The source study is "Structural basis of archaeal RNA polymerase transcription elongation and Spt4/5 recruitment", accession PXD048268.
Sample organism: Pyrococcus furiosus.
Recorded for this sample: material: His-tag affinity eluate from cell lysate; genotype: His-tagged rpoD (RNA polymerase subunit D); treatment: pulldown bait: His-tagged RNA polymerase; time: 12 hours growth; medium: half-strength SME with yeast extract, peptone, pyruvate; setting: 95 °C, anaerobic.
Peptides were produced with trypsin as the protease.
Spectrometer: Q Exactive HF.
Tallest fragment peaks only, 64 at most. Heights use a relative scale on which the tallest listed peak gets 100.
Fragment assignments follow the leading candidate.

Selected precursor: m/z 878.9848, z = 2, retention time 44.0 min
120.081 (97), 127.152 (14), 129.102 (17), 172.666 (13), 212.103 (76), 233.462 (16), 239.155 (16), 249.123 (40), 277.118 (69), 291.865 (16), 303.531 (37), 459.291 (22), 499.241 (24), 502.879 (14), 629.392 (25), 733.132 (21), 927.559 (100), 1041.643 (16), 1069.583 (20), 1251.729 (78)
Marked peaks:
459.291,y5
629.392,y7 +GL
927.559,y11
1251.729,y14 +PNI
277.118,b2 +FE
129.102,y1-H2O
249.123,a2
212.103,int(PN)
120.081,immonium F
Match: FEAGTPNIGGAIGLAAGIK (very likely)
Mods: none
Explained intensity: 72%
Cleavages seen: 5 of 18
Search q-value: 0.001
Species: Pyrococcus furiosus
Residues whose order the peaks leave open: F1-E2, A3-T5, P6-I8, G9-I12, G13-L14, A15-K19